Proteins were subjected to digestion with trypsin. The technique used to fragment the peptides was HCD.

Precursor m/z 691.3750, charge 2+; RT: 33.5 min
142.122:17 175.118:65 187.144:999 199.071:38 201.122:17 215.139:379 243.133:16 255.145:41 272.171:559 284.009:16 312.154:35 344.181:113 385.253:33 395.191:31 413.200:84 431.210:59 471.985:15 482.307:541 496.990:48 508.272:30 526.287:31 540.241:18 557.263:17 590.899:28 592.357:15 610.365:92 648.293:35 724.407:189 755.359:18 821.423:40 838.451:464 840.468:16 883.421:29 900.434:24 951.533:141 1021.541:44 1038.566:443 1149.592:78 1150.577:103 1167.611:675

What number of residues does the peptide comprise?
Residues: 12.

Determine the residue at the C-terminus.
Arginine, symbol R.

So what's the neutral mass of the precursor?
It comes to 1380.735 Da, via (m/z − 1.00728) × 2.

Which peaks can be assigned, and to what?
y1: 175.118
a2: 187.144
int SL: 201.122
b2: 215.139
int IE: 243.133
y2-NH3: 255.145
y2: 272.171
b3: 344.181
y3: 385.253
b4-H2O: 413.200
b4: 431.210
y4: 482.307
b5-H2O: 526.287
y5: 610.365
y6: 724.407
b7-NH3: 755.359
y7-NH3: 821.423
y7: 838.451
b8-NH3: 883.421
b8: 900.434
y8: 951.533
y9-NH3: 1021.541
y9: 1038.566
y10-H2O: 1149.592
y10-NH3: 1150.577
y10: 1167.611

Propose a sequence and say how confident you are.
TIESLNNQPIPR
Conf.: 99%

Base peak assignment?
At m/z 187.144: a2, corresponding to the first 2 residues (TI), charge 1+, minus CO.